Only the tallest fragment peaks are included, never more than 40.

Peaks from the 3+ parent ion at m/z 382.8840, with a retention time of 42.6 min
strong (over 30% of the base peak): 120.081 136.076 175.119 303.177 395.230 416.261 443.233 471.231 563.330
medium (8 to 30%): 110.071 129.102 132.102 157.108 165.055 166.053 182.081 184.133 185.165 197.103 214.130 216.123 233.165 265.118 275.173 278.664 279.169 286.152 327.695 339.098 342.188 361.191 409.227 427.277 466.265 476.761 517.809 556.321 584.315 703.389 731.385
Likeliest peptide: GRQEIFLQR (confidence 99%)
Elemental formula: C50H83N17O14; Precursor mass error: -0.3 ppm; Explained intensity: 59%; Backbone bonds with an ion: 7 of 8; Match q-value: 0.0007; Neutral mass: 1145.630 Da
Matched peaks:
| m/z | ion |
|---|---|
| 120.081 | Imm-F |
| 157.108 | y1-18 |
| 175.119 | y1 |
| 197.103 | b2-17 |
| 214.130 | b2 |
| 286.152 | y2-17 |
| 303.177 | y2 |
| 342.188 | b3 |
| 416.261 | y3 |
| 443.233 | a4 |
| 471.231 | b4 |
| 556.321 | a5 |
| 563.330 | y4 |
| 584.315 | b5 |
| 703.389 | a6 |
| 731.385 | b6 |

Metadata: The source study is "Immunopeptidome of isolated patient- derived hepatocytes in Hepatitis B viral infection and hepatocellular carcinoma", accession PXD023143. The specimen is from Homo sapiens. No digest: the peptides were measured without adding a protease. Instrument: Orbitrap Fusion Lumos (fragmentation by HCD).